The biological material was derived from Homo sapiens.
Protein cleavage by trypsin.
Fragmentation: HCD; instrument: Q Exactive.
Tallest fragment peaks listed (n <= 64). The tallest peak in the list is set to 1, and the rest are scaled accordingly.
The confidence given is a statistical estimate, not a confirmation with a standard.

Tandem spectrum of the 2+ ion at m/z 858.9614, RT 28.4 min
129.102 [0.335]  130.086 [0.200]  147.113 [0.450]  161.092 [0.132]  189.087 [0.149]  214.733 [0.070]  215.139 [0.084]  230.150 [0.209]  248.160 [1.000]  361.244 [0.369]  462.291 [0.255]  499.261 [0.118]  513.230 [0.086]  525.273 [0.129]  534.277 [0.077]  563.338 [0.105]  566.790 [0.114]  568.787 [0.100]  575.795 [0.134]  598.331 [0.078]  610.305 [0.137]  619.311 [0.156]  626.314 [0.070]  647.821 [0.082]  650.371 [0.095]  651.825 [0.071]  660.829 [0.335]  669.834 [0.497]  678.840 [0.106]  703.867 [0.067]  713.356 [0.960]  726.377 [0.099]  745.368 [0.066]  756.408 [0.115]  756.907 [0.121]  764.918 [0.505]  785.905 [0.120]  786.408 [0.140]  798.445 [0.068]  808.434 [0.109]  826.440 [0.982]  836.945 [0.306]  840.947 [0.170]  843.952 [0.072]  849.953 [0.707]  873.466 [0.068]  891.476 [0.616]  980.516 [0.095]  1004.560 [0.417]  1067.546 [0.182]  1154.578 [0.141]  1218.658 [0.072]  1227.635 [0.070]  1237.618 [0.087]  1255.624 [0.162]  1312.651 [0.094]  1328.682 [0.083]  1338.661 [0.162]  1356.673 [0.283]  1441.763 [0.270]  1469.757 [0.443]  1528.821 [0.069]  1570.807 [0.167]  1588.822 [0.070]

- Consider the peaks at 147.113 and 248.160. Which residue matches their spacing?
  A gap of 101.047 fits threonine (T), residue mass 101.048.

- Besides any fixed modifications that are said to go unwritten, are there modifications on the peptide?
  Negative.

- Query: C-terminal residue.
  The residue is lysine (K).

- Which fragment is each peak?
  y(1) +K	147.11
y(2) +T	248.16
y(3) +L	361.24
y(4) +T	462.29
y(5) +T	563.34
y(6) +S	650.37
y(9) +PGS	891.48
y(10) +L	1004.56
y(12) +VD	1218.66
y(15) +PGR	1528.82
y(15)(2+)	764.92
y(16)(2+) +S	808.43
b(2) +TS	189.09
b(5) +PGR	499.26
b(6) +V	598.33
b(7) +D	713.36
b(8) +L	826.44
b(10) +PG	980.52
b(11) +S	1067.55
b(11)(2+)	534.28
b(12) +S	1154.58
b(13) +T	1255.62
b(14) +T	1356.67
b(14)(2+)	678.84
b(15) +L	1469.76
b(16) +T	1570.81
b(16)(2+)	785.91
y(1)-H2O	129.10
y(1)-NH3	130.09
y(2)-H2O	230.15
y(9)-H2O	873.47
y(15)-NH3(2+)	756.41
b(11)-H2O(2+)	525.27
b(12)-H2O(2+)	568.79
b(13)-H2O	1237.62
b(13)-H2O(2+)	619.31
b(14)-H2O	1338.66
b(14)-H2O(2+)	669.83
b(15)-H2O(2+)	726.38
a(2)	161.09
a(8)	798.45
a(13)	1227.64
a(14)	1328.68
a(15)	1441.76
parent-H2O(2+)	849.95
internal-TL	215.14
y(15)-NH3(2+)+i	756.91
b(16)(2+)+i	786.41

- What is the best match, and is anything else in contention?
  TSPGRVDLPGSSTTLTK
Probability correct: 0.99